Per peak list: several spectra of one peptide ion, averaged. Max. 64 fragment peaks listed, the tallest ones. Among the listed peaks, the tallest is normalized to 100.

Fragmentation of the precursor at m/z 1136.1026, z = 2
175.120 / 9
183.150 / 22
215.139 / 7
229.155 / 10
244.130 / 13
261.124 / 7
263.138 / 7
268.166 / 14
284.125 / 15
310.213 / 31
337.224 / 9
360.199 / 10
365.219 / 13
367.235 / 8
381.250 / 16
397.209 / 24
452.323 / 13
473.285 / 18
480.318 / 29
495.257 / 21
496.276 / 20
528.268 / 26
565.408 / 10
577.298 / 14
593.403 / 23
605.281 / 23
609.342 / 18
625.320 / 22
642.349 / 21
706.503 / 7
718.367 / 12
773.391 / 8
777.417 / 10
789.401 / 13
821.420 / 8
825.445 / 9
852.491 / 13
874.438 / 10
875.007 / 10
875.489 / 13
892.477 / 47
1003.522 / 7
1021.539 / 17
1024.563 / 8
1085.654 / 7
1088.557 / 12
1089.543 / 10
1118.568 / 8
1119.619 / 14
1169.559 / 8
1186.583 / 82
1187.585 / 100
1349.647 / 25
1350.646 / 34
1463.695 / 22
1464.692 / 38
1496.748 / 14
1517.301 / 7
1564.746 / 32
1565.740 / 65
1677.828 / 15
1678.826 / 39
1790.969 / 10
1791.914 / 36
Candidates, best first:
1) GLPLVLLTN[Deamidated]YPSQTGQDLANR [99%]
Modifications: deamidation on N9
Molecular formula: C100H163N27O33
Monoisotopic mass: 2270.1907 Da
Intensity explained: 51%
Backbone bonds with an ion: 14 of 20
Protein match: Ribonucleotide monophosphatase NagD (nagD, P0AF24)
Taxon: Escherichia coli
Order not shown by the fragments: G1-P3, S12-Q13, G15-D17, A19-N20
Interpreted peaks: y1 = 175.120 | b3 = 268.166 | internal PLV = 310.213 | y3 = 360.199 | b4 = 381.250 | a5 = 452.323 | y4 = 473.285 | b5 = 480.318 | a6 = 565.408 | b6 = 593.403 | y7 = 773.391 | y8 = 874.438 | y10 = 1089.543 | y11-NH3 = 1169.559 | y11 = 1186.583 | y11 isotope = 1187.585 | y12 = 1349.647 | y12 isotope = 1350.646 | y13 = 1464.692 | y14 = 1565.740 | y15 = 1678.826 | y16 = 1791.914

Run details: The sample material stems from Escherichia coli. The method of fragmentation was HCD.